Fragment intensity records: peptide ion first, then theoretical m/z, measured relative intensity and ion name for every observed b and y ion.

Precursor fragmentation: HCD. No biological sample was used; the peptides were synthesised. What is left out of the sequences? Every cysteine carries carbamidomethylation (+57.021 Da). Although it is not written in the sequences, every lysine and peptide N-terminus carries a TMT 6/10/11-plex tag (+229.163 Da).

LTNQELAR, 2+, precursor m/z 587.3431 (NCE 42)
175.119, 100 <y1>;
246.156, 12 <y2>;
343.254, 29 <b1>;
359.240, 24 <y3>;
444.302, 18 <b2>;
488.283, 7 <y4>;
558.345, 30 <b3>;
616.341, 6 <y5>;
686.403, 32 <b4>;
730.384, 9 <y6>;
815.446, 51 <b5>;
831.432, 28 <y7>;
928.530, 9 <b6>

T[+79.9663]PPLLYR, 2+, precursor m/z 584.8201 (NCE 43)
175.119, 72 <y1>;
338.182, 13 <y2>;
379.732, 3 <y6++>;
411.184, 33 <b1>;
451.266, 8 <y3>;
564.350, 6 <y4>;
661.403, 67 <y5>;
718.374, 3 <b4>;
758.456, 100 <y6>

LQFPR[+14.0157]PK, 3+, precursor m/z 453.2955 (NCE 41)
237.168, 7 <y2++>;
343.254, 32 <b1>;
370.753, 6 <y4++>;
376.276, 33 <y1>;
471.313, 78 <b2>;
473.328, 100 <y2>;
508.316, 6 <y6++>;
618.381, 27 <b3>;
715.434, 2 <b4>;
740.498, 2 <y4>;
887.566, 1 <y5>;
1015.625, 2 <y6>

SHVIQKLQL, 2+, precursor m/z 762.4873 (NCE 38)
260.160, 3 <y2>;
317.202, 53 <b1>;
454.261, 97 <b2>;
486.326, 8 <y6++>;
553.330, 89 <b3>;
576.369, 100 <b6++>;
604.390, 12 <y8++>;
632.911, 56 <b7++>;
666.414, 50 <b4>;
696.940, 58 <b8++>;
730.502, 33 <y4>;
794.472, 33 <b5>;
858.561, 47 <y5>;
971.645, 61 <y6>;
1070.714, 23 <y7>;
1207.772, 21 <y8>

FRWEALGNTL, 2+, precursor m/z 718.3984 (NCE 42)
132.102, 37 <y1>;
233.150, 71 <y2>;
377.239, 27 <b1>;
460.253, 58 <b5++>;
516.795, 38 <b6++>;
517.298, 18 <y5>;
533.340, 34 <b2>;
545.306, 68 <b7++>;
588.335, 51 <y6>;
602.327, 100 <b8++>;
652.851, 7 <b9++>;
717.378, 3 <y7>;
719.419, 5 <b3>;
848.462, 59 <b4>;
903.457, 32 <y8>;
919.499, 37 <b5>;
1032.583, 14 <b6>;
1059.558, 5 <y9>;
1089.604, 29 <b7>;
1203.647, 25 <b8>

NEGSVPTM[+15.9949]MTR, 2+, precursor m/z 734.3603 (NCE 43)
175.119, 84 <y1>;
276.167, 24 <y2>;
344.213, 41 <b1>;
473.256, 29 <b2>;
530.277, 25 <b3>;
617.309, 100 <b4>;
716.378, 84 <b5>;
813.430, 4 <b6>;
914.478, 18 <b7>;
1061.513, 6 <b8>

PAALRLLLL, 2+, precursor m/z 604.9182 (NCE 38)
132.102, 11 <y1>;
245.186, 43 <y2>;
369.745, 76 <b5++>;
398.260, 25 <b2>;
426.287, 29 <b6++>;
469.297, 62 <b3>;
482.829, 100 <b7++>;
539.371, 97 <b8++>;
582.381, 24 <b4>;
627.455, 12 <y5>;
740.539, 18 <y6>;
811.576, 24 <y7>;
882.614, 24 <y8>;
964.651, 12 <b7>

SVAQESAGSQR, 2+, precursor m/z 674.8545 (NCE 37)
175.119, 96 <y1>;
303.178, 11 <y2>;
317.202, 64 <b1>;
416.271, 39 <b2>;
447.231, 11 <y4>;
487.308, 61 <b3>;
518.268, 14 <y5>;
605.300, 68 <y6>;
615.366, 54 <b4>;
734.343, 29 <y7>;
744.409, 71 <b5>;
831.441, 50 <b6>;
862.401, 43 <y8>;
902.478, 43 <b7>;
933.438, 100 <y9>;
959.500, 39 <b8>;
1032.507, 64 <y10>;
1046.532, 32 <b9>;
1174.590, 46 <b10>

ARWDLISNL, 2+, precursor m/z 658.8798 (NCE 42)
132.102, 2 <y1>;
246.145, 3 <y2>;
301.207, 2 <b1>;
379.711, 100 <b4++>;
436.253, 15 <b5++>;
457.308, 3 <b2>;
492.795, 7 <b6++>;
536.311, 5 <b7++>;
593.333, 2 <b8++>;
758.415, 19 <b4>;
871.499, 7 <b5>;
984.583, 2 <b6>

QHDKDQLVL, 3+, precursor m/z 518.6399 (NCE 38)
132.102, 6 <y1>;
231.170, 7 <y2>;
248.147, 7 <b2++>;
305.661, 11 <b3++>;
358.229, 8 <b1>;
484.290, 6 <b4++>;
495.288, 4 <b2>;
541.803, 74 <b5++>;
605.833, 100 <b6++>;
610.315, 7 <b3>;
662.375, 28 <b7++>;
711.909, 3 <b8++>

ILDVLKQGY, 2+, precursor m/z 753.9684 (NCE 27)
343.254, 41 <b1>;
456.338, 25 <b2>;
570.891, 41 <b6++>;
571.365, 95 <b3>;
634.921, 58 <b7++>;
663.431, 33 <b8++>;
670.434, 26 <b4>;
724.419, 26 <y4>;
783.518, 24 <b5>;
837.503, 28 <y5>;
936.572, 100 <y6>;
1051.599, 29 <y7>;
1140.776, 5 <b6>;
1164.683, 68 <y8>

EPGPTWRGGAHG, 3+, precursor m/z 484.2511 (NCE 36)
213.098, 17 <y2>;
359.213, 31 <b1>;
398.178, 3 <y5>;
456.266, 2 <b2>;
469.733, 6 <y9++>;
498.244, 3 <y10++>;
513.287, 27 <b3>;
527.288, 7 <b7++>;
546.770, 15 <y11++>;
554.279, 3 <y6>;
584.309, 21 <b9++>;
619.828, 100 <b10++>;
711.387, 6 <b5>;
740.359, 2 <y7>;
841.406, 3 <y8>;
938.459, 3 <y9>;
995.481, 2 <y10>;
1092.533, 2 <y11>

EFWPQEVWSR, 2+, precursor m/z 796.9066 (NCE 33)
175.119, 24 <y1>;
262.151, 4 <y2>;
359.213, 62 <b1>;
448.230, 4 <y3>;
506.281, 64 <b2>;
547.299, 28 <y4>;
692.361, 72 <b3>;
901.453, 100 <y7>;
917.472, 13 <b5>;
1046.514, 35 <b6>;
1087.532, 38 <y8>;
1145.583, 25 <b7>;
1234.600, 49 <y9>;
1418.694, 5 <b9>